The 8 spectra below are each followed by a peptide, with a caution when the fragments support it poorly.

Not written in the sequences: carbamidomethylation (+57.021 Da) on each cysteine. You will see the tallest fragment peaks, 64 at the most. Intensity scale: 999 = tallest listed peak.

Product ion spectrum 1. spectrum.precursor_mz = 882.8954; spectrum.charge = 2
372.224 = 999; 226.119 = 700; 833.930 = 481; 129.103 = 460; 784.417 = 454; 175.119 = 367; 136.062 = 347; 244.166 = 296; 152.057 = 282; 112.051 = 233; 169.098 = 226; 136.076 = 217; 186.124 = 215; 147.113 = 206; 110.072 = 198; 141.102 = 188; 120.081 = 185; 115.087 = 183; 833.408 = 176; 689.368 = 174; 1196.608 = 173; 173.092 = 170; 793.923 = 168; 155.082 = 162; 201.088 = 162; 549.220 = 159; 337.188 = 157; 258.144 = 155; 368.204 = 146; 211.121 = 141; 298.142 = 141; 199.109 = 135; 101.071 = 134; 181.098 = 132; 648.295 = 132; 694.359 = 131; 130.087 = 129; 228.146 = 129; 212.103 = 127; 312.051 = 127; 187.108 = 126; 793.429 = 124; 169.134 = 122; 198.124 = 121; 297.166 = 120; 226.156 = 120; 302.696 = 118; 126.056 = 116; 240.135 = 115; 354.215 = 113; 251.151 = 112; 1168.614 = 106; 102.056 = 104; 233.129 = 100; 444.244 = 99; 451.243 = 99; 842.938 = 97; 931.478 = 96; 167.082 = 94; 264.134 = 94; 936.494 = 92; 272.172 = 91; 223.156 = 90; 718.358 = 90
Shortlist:
1. ARS[Phospho]AT[Phospho]VSELGPYPQK selected as M+1, probability 0.90
2. ARS[Phospho]ATVS[Phospho]ELGPYPQK selected as M+1, probability 0.10
The peaks do not settle the modification site.
Mods: phosphorylation on S3 and phosphorylation on T5 | Elemental formula: C70H116N20O29P2 | Calculated mass: 1762.7692 Da | Share of listed intensity explained: 31% | Bonds covered: 4 of 14 | Protein match: Transcription factor MST12 (pp-1, Q1K623) | Location: 575-589
Peak identities for the first candidate: 101.071: Imm-Q | 102.056: Imm-E | 129.103: y(1)-H2O | 130.087: y(1)-NH3 | 136.076: Imm-Y | 147.113: y(1) | 211.121: b(2)-NH3 | 228.146: b(2) | 258.144: y(2)-NH3 | 297.166: b(3)-H3PO4 | 354.215: y(3)-H2O | 368.204: b(4)-H3PO4 | 372.224: y(3) | 549.220: b(5)-H3PO4 | 648.295: b(6)-H3PO4 | 689.368: y(6) | 833.408: p-H3PO4++

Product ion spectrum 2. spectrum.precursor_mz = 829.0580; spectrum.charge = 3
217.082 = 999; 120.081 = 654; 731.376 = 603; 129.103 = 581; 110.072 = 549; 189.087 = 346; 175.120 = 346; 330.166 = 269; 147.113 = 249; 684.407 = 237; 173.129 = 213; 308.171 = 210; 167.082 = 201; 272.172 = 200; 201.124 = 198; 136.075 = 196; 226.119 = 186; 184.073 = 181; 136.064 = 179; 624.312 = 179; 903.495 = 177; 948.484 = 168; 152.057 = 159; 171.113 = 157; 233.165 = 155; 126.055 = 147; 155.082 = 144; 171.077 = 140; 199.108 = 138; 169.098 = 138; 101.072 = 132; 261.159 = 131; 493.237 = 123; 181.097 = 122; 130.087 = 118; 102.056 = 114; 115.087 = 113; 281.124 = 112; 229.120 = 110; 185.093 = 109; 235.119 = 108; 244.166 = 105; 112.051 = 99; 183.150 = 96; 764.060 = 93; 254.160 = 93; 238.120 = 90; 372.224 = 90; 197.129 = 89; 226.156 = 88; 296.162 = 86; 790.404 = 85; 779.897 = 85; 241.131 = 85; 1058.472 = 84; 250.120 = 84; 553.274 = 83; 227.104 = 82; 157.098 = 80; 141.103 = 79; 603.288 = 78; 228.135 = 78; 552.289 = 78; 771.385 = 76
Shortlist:
1. SELFAASSAVHPTTATT[Phospho]PPTMSAK selected as M+2, probability 0.15
2. SELFAASSAVHPTTAT[Phospho]TPPTMSAK selected as M+2, probability 0.10
3. SELFAASSAVHPTT[Phospho]ATTPPTMSAK selected as M+2, probability 0.05
The peaks do not settle the modification site.
Peak identities for the first candidate: 102.056: Imm-E | 110.072: Imm-H | 120.081: Imm-F | 129.103: y(1)-H2O | 130.087: y(1)-NH3 | 147.113: y(1) | 189.087: a(2) | 201.124: y(2)-NH3 | 217.082: b(2) | 296.162: internal-PPT | 308.171: internal-AVH | 330.166: b(3) | 731.376: y(7)

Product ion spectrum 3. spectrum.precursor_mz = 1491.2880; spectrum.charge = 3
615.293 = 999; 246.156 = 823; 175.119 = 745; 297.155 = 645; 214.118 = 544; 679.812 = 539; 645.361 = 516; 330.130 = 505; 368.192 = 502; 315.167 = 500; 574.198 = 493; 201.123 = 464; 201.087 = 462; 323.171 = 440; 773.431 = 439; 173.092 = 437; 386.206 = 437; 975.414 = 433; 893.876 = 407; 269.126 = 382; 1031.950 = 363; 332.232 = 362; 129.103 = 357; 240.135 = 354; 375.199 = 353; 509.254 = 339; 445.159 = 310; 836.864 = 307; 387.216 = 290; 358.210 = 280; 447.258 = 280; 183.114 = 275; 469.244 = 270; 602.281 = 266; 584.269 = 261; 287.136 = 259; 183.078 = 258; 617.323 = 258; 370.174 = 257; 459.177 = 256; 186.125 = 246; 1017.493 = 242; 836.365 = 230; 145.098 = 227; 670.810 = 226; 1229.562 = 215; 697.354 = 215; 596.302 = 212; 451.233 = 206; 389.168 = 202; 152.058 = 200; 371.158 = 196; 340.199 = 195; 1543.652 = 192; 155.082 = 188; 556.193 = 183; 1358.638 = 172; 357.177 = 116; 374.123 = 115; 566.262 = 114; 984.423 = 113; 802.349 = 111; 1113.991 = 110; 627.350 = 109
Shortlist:
1. GGVTATDIEDQTVDQASNENTYLYDS[Phospho]EDEPDEDRLEEAR selected as M+2, probability 0.90
Mods: phosphorylation on S26 | Elemental formula: C179H274N49O83P | Calculated mass: 4468.8464 Da | Share of listed intensity explained: 72% | Bonds covered: 12 of 38 | Protein match: Vacuolar transporter chaperone complex subunit 4 (NCU08110, Q7SCX0) | Location: 549-587
Peak identities: 145.098: internal-TA-CO | 155.082: internal-TA-H2O | 173.092: internal-TA | 175.119: y(1) | 183.078: internal-EA-H2O | 183.114: internal-VT-H2O | 186.125: a(3) | 201.087: internal-EA | 201.123: internal-VT | 214.118: b(3) | 246.156: y(2) | 269.126: internal-QAS-H2O | 287.136: internal-QAS | 297.155: b(4)-H2O | 315.167: b(4) | 330.130: internal-EEA | 358.210: a(5) | 368.192: b(5)-H2O | 375.199: y(3) | 386.206: b(5) | 387.216: y(6)++ | 389.168: internal-TATD | 469.244: b(6)-H2O | 509.254: y(8)++ | 584.269: b(7)-H2O | 602.281: b(7) | 615.293: y(10)++ | 617.323: y(5) | 670.810: y(11)-H2O++ | 679.812: y(11)++ | 697.354: b(8)-H2O | 773.431: y(6) | 836.365: y(14)-H3PO4++ | 836.864: y(14)-H3PO4++ iso1 | 893.876: y(15)-H3PO4++ | 975.414: y(16)-H3PO4++ | 1017.493: y(8) | 1031.950: y(17)-H3PO4++ | 1229.562: y(10) | 1358.638: y(11)

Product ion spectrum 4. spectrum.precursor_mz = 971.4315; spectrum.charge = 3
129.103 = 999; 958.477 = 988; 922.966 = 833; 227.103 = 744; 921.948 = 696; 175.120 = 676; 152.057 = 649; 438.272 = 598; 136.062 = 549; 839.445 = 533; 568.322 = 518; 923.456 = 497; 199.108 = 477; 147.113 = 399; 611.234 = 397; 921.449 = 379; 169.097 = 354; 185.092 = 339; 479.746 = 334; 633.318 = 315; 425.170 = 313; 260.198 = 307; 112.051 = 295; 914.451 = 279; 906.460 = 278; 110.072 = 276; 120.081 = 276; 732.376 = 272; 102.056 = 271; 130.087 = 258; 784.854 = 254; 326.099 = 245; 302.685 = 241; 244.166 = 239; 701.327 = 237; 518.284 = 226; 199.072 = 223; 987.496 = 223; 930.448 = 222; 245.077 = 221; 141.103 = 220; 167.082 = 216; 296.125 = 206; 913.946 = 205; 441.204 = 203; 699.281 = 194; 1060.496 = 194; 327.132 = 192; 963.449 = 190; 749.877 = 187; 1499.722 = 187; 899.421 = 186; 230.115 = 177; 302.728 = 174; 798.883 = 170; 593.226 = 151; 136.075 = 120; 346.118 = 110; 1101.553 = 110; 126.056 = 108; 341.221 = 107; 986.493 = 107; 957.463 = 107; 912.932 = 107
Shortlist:
1. TTENGTPTPSAHQTS[Phospho]NGYFPSSPPAQR selected as M+2, probability 0.25
2. TTENGTPTPSAHQT[Phospho]SNGYFPSSPPAQR selected as M+2, probability 0.10
3. TTENGTPT[Phospho]PSAHQTSNGYFPSSPPAQR selected as M+2, probability 0.05
The peaks do not settle the modification site.
Peak identities for the first candidate: 102.056: Imm-E | 110.072: Imm-H | 120.081: Imm-F | 136.075: Imm-Y | 175.120: y(1) | 185.092: b(2)-H2O | 568.322: y(5) | 701.327: b(7) | 839.445: y(8) | 899.421: b(9) | 913.946: y(17)-H3PO4++ | 914.451: y(17)-H3PO4++ iso1 | 957.463: y(18)-H3PO4++ | 986.493: y(9) | 987.496: y(9) iso1

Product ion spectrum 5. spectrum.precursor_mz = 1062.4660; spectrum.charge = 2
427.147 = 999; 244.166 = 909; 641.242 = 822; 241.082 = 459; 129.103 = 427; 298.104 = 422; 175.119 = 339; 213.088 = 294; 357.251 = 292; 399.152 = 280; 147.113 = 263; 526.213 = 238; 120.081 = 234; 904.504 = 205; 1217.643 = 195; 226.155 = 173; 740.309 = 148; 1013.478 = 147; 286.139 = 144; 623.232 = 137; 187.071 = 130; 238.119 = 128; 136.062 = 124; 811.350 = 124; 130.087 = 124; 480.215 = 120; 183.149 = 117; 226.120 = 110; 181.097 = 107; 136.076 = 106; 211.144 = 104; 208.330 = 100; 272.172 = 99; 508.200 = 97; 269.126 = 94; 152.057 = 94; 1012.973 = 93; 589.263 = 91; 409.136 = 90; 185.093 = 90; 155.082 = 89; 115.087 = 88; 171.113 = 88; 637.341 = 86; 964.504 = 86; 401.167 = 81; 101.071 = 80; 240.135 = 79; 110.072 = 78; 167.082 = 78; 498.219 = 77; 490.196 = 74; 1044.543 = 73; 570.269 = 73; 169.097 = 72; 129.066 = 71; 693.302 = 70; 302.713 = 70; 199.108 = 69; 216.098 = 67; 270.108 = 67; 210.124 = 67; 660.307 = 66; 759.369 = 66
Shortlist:
1. GT[Phospho]PGPGNFPFS[Phospho]PGLGGGPPPR selected as M+1, probability 0.75
Peak identities: 120.081: Imm-F | 175.119: y(1) | 238.119: b(3)-H3PO4 | 272.172: y(2) | 637.341: y(7) | 904.504: y(10) | 1012.973: p-H3PO4++ | 1013.478: p-H3PO4++ iso1 | 1217.643: y(13)-H3PO4

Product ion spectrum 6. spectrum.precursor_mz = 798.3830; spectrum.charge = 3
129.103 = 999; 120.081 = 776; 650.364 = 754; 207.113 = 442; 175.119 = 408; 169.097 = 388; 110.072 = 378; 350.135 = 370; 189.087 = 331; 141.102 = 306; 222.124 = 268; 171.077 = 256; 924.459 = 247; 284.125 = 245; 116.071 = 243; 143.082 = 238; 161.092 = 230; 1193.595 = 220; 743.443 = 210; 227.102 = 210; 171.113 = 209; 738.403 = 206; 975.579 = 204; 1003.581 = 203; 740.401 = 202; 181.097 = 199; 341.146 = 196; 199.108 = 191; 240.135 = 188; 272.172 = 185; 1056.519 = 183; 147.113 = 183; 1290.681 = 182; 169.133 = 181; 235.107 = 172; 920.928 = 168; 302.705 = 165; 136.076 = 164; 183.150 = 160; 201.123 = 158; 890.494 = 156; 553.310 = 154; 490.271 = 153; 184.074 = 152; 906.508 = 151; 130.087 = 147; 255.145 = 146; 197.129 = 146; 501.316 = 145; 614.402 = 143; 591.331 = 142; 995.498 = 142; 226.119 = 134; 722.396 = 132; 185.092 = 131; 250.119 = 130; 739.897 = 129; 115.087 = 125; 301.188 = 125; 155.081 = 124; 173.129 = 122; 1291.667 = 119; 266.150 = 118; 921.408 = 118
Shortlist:
1. SFDISAKS[Phospho]PVSPTAGEFTFAPR selected as M+1, probability 0.40
2. SFDISAKSPVS[Phospho]PTAGEFTFAPR selected as M+1, probability 0.40
3. SFDIS[Phospho]AKSPVSPTAGEFTFAPR selected as M+1, probability 0.10
The peaks do not settle the modification site.
Protein match: Uncharacterized protein (NCU00521, Q7SCL6) | Location: 123-144
Peak identities for the first candidate: 120.081: Imm-F | 175.119: y(1) | 207.113: a(2) | 235.107: b(2) | 255.145: y(2)-NH3 | 272.172: y(2) | 350.135: b(3) | 591.331: y(5) | 738.403: y(6) | 924.459: y(8) | 995.498: y(9) | 1193.595: y(11)

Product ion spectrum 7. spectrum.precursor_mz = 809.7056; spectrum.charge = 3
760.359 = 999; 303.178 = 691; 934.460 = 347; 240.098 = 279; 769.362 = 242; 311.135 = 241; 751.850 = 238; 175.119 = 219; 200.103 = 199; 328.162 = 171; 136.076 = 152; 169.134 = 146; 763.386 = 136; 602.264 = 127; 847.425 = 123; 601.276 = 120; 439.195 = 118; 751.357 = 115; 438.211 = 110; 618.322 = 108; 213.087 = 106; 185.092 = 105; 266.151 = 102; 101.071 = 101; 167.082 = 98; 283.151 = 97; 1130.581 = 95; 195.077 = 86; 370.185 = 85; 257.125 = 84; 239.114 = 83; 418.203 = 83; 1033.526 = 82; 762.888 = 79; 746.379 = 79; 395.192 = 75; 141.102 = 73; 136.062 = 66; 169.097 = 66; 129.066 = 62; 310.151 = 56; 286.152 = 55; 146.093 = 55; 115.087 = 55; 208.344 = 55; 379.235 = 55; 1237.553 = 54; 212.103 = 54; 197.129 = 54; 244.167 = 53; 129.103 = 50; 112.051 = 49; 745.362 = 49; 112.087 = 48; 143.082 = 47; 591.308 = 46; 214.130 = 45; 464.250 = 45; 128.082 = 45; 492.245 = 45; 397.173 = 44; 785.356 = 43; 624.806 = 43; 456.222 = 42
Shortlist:
1. QQAQYPSPDIS[Phospho]PVSTQSIDQR selected as M+2, probability 0.85
2. QQAQYPS[Phospho]PDISPVSTQSIDQR selected as M+2, probability 0.10
The peaks do not settle the modification site.
Mods: phosphorylation on S11 | Elemental formula: C99H158N29O40P | Calculated mass: 2424.0958 Da | Share of listed intensity explained: 59% | Bonds covered: 13 of 20 | Protein match: Uncharacterized protein (NCU04732, Q7S6H3) | Location: 376-396
Peak identities for the first candidate: 101.071: a(1) | 112.087: Imm-R-NH3 | 136.076: Imm-Y | 167.082: internal-PS-H2O | 169.134: internal-PV-CO | 175.119: y(1) | 185.092: internal-PS | 197.129: internal-PV | 200.103: internal-QA | 213.087: internal-PD | 239.114: b(2)-H2O | 240.098: b(2)-NH3 | 257.125: b(2) | 266.151: y(4)++ | 286.152: y(2)-NH3 | 303.178: y(2) | 310.151: b(3)-H2O | 311.135: b(3)-NH3 | 328.162: b(3) | 397.173: internal-PSPD | 418.203: y(3) | 438.211: b(4)-H2O | 439.195: b(4)-NH3 | 456.222: b(4) | 601.276: b(5)-H2O | 618.322: y(5) | 746.379: y(6) | 762.888: y(14)-H3PO4++ | 763.386: y(14)-H3PO4++ iso1 | 785.356: b(7)-H2O | 847.425: y(7) | 934.460: y(8) | 1033.526: y(9) | 1130.581: y(10)

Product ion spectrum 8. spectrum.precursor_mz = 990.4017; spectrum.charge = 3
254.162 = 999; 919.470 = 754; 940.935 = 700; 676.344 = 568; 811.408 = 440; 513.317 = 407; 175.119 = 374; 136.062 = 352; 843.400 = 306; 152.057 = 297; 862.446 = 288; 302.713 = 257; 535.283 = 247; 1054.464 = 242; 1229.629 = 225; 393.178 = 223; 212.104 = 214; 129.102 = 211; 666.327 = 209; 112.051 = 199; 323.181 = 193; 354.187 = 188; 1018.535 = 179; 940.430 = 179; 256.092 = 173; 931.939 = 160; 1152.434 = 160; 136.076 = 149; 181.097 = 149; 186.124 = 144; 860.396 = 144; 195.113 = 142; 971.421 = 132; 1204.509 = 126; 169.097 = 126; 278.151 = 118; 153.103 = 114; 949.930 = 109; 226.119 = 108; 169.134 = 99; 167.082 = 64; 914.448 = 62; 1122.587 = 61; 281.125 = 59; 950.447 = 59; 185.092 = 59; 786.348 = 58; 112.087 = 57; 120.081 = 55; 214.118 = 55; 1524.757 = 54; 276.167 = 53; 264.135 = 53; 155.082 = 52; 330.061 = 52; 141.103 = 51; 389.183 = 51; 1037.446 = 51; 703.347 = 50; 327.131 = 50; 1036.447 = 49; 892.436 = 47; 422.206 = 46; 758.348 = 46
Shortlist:
1. RPSGGS[Phospho]MMGQT[Phospho]PPES[Phospho]PNVGPVMGTTTR, probability 0.45
2. RPS[Phospho]GGSMMGQT[Phospho]PPES[Phospho]PNVGPVMGTTTR, probability 0.45
The peaks do not settle the modification site.
Protein match: CSI2 protein (NCU04160, Q1K7K2) | Location: 271-297
Peak identities for the first candidate: 112.087: Imm-R-NH3 | 175.119: y(1) | 254.162: b(2) | 276.167: y(2) | 323.181: b(3)-H2O | 389.183: internal-VMGT | 535.283: y(5) | 666.327: y(6) | 786.348: b(8)-H3PO4 | 811.408: y(16)-H3PO4++ | 860.396: y(16)++ | 862.446: y(8) | 919.470: y(9) | 971.421: b(10)-H3PO4 | 1018.535: y(10) | 1152.434: b(21)++ | 1229.629: y(12) | 1524.757: y(15)-H3PO4

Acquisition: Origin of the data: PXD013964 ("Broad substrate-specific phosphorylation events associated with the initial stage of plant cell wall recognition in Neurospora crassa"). The sample was sourced from Neurospora crassa. Digested with trypsin. Instrument: Q Exactive.